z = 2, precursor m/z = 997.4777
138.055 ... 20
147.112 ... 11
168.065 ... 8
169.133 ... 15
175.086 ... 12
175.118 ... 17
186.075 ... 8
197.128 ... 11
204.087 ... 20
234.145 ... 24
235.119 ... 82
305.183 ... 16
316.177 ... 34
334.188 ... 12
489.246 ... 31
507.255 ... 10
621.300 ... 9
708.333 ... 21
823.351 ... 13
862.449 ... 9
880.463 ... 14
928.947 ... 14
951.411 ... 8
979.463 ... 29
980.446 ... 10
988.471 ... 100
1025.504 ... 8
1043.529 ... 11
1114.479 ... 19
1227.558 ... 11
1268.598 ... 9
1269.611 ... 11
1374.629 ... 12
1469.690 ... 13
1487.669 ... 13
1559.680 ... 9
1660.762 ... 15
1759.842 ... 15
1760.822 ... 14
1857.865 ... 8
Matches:
- HPVTGQFLYQDSNW(+15.99)ASK (prob. 90%)
Modified residues: oxidation on W14
Chemical formula: C90H128N24O28
Calculated mass: 1992.9330 Da
Precursor mass error: +3.9 ppm
Intensity explained: 81%
Backbone bonds with an ion: 14 of 16
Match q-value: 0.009
Source protein: Transferrin receptor protein 1 (TFRC, P02786)
Position in protein: 515-531
Observed mass: 1992.941 Da
Peak annotations: {"y1": 147.112, "y2": 234.145, "y3": 305.183, "y4": 507.255, "y5": 621.300, "y6": 708.333, "y7": 823.351, "y8": 951.411, "y9": 1114.479, "y10": 1227.558, "y11": 1374.629, "y14": 1660.762, "y15": 1759.842, "y16++": 928.947, "b2": 235.119, "b3": 334.188, "b8": 880.463, "b9": 1043.529, "b13": 1487.669, "b15": 1760.822, "y4-H2O": 489.246, "b3-H2O": 316.177, "b8-H2O": 862.449, "b9-H2O": 1025.504, "b11-H2O": 1268.598, "b11-NH3": 1269.611, "b13-H2O": 1469.690, "p-H2O++": 988.471, "int. PV-CO": 169.133, "int. PV": 197.128}

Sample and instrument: Taxon: Homo sapiens. Enzyme used for proteolysis: trypsin. Spectra were acquired by HCD fragmentation; the instrument was Q Exactive Plus.